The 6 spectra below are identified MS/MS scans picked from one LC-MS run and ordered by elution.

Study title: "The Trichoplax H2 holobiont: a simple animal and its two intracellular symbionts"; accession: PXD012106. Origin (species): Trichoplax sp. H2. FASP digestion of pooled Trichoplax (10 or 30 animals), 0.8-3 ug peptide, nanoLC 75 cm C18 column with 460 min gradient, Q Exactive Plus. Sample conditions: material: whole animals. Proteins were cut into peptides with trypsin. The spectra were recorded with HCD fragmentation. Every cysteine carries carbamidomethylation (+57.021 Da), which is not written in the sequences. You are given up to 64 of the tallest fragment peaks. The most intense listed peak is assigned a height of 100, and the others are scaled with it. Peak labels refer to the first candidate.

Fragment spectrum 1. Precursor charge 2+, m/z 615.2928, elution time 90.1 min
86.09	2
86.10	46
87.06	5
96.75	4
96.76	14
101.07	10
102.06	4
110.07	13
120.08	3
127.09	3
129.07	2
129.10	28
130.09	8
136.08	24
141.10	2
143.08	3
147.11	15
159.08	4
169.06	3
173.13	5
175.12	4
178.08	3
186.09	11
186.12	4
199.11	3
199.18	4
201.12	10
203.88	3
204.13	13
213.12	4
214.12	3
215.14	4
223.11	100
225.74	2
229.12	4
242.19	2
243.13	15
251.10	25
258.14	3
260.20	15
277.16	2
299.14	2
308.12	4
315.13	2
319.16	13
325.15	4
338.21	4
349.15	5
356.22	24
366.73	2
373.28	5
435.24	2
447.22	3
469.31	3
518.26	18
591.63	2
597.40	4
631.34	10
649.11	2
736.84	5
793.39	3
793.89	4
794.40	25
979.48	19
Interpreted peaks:
147.11: y1 +K
204.13: y2 +G
319.16: y3 +D
447.22: y4 +Q
518.26: y5 +A
631.34: y6 +L
794.40: y7 +Y
979.48: y9 +GQ
251.10: b2 +SY
308.12: b3 +G
129.10: y1-H2O
130.09: y1-NH3
186.12: y2-H2O
223.11: a2
186.09: int(GQ)
315.13: int(AQD)
349.15: int(YGQ)
86.10: imm(L/I)
101.07: imm(Q)
136.08: imm(Y)
First choice: SYGQYLAQDGK
Probability: 0.99
Intensity explained: 64%

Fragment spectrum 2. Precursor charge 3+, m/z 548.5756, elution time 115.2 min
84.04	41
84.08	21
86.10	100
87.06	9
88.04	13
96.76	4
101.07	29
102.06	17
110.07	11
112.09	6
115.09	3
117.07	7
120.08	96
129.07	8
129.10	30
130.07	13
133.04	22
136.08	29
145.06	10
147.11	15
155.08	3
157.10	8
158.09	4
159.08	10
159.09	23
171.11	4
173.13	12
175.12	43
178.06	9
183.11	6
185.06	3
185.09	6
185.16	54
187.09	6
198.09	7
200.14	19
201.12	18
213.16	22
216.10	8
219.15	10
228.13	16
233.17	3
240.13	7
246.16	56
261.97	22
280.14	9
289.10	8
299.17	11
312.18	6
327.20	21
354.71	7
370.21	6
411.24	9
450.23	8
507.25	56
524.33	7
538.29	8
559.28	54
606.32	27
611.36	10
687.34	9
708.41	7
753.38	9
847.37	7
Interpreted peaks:
175.12: y1 +R
450.23: y4 +SST
507.25: y5 +G
606.32: y6 +V
158.09: y1-NH3
240.13: b2-H2O
102.06: a1
84.04: imm(E-H2O)
84.08: imm(K-NH3)
88.04: imm(D)
112.09: imm(R-NH3)
120.08: imm(F)
133.04: imm(C(cam))
159.09: imm(W)
First choice: EKCDDGWFVGSSTR
Probability: 0.90
Intensity explained: 34%
Probable co-eluting peptide: VINIAASQCQPTDAR/3 at m/z 548.61, with b2 213.16, y2 246.16, b3 327.20, y5 559.28, y6 687.34, y7 847.37

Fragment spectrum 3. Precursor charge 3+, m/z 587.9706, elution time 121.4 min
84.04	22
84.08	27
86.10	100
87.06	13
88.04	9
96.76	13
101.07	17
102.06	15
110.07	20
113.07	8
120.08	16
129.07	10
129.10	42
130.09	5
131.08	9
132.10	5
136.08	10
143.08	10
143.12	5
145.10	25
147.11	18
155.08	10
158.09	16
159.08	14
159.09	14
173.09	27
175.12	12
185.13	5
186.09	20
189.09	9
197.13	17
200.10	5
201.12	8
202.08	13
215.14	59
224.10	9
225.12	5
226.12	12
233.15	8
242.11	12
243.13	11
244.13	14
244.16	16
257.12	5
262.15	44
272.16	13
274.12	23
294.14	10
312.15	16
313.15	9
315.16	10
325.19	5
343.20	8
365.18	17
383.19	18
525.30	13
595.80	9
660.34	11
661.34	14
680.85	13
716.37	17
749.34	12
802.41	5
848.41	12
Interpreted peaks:
175.12: y1 +R
262.15: y2 +S
749.34: y6
848.41: y7 +V
595.80: y11^2
680.85: y13^2 +GL
716.37: y14^2 +A
802.41: y16^2 +TA
159.08: b2 +AS
158.09: y1-NH3
242.11: b3-H2O
313.15: b4-H2O
131.08: a2
200.10: int(AAG)
226.12: int(TAA-H2O)
244.13: int(TAA)
272.16: int(GLT)
343.20: int(VKD)
84.04: imm(E-H2O)
84.08: imm(K-NH3)
86.10: imm(L/I)
88.04: imm(D)
102.06: imm(E)
First choice: ASTAAGLTAAVVKDEDSR
Probability: 0.90
Intensity explained: 41%

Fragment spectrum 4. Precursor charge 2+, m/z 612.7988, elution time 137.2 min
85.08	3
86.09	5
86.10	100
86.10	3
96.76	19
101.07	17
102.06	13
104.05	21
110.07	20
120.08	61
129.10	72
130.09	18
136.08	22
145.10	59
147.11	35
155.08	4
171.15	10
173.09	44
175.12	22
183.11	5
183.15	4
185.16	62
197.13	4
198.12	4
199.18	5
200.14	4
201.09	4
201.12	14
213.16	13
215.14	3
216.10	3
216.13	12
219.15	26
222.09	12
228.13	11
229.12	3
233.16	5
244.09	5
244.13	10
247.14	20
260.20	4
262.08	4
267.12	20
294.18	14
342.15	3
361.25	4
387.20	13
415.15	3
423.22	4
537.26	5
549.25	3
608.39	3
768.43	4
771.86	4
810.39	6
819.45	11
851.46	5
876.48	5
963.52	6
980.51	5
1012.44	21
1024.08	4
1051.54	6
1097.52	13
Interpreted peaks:
147.11: y1 +K
294.18: y2 +F
423.22: y3 +E
819.45: y7
876.48: y8 +G
963.52: y9 +S
262.08: b3 +GGM(+15.99)
129.10: y1-H2O
130.09: y1-NH3
86.10: imm(L/I)
102.06: imm(E)
104.05: imm(M)
120.08: imm(F)
First choice: GGM(+15.99)SGPSIVEFK
Probability: 0.99
Intensity explained: 39%

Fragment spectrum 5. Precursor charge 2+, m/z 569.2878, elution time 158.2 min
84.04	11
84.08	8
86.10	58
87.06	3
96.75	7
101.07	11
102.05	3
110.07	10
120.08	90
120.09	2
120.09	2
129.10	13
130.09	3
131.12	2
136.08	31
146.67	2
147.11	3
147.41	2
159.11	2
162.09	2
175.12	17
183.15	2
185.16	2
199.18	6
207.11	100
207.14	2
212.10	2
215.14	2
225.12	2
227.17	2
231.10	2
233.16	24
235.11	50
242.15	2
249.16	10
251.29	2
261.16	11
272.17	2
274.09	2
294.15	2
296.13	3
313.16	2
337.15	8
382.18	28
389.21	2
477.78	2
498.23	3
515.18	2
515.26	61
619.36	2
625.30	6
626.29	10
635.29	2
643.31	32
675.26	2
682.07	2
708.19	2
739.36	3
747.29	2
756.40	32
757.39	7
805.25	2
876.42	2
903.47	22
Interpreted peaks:
175.12: y1 +R
515.26: y4 +PNE
643.31: y5 +Q
756.40: y6 +L
903.47: y7 +F
235.11: b2 +SF
382.18: b3 +F
498.23: y4-NH3
625.30: y5-H2O
626.29: y5-NH3
313.16: y5-H2O^2
207.11: a2
212.10: int(PN)
233.16: int(FL-CO)
242.15: int(LQ)
261.16: int(FL)
84.04: imm(E-H2O)
86.10: imm(L/I)
87.06: imm(N)
101.07: imm(Q)
102.05: imm(E)
120.08: imm(F)
First choice: SFFLQPNER
Probability: 0.99
Intensity explained: 78%

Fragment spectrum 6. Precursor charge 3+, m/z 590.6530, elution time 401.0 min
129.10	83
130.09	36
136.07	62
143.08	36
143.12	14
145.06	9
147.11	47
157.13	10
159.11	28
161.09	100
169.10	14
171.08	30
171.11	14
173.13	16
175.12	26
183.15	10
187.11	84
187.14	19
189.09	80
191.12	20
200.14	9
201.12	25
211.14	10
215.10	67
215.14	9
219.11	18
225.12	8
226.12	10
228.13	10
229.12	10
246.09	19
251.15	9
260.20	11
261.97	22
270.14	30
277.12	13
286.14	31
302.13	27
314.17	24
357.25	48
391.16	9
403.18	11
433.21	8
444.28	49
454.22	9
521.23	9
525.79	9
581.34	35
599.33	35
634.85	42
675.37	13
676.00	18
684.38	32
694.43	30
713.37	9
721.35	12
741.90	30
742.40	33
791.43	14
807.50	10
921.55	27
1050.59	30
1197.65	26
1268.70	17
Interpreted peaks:
147.11: y1 +K
260.20: y2 +L
357.25: y3 +P
444.28: y4 +S
581.34: y5 +H
694.43: y6 +L
807.50: y7 +I
921.55: y8 +N
1050.59: y9 +E
525.79: y9^2
1197.65: y10 +F
599.33: y10^2
1268.70: y11 +A
634.85: y11^2
684.38: y12^2 +V
741.90: y13^2 +D
791.43: y14^2 +V
189.09: b2 +TS
403.18: b4 +VD
129.10: y1-H2O
130.09: y1-NH3
675.37: y12-H2O^2
171.08: b2-H2O
270.14: b3-H2O
161.09: a2
143.12: int(VA-CO)
159.11: int(SV-CO)
169.10: int(SV-H2O)
171.11: int(VA)
183.15: int(PL-CO)
187.11: int(SV)
191.12: int(AF-CO)
200.14: int(NI-CO)
211.14: int(PL)
215.10: int(VD)
219.11: int(AF)
228.13: int(NI)
251.15: int(LH)
277.12: int(FE)
286.14: int(DVA)
302.13: int(SVD)
314.17: int(VDV)
391.16: int(FEN)
433.21: int(DVAF)
742.40: y13^2+i
First choice: TSVDVAFENILHSPLK
Probability: 0.99
Intensity explained: 80%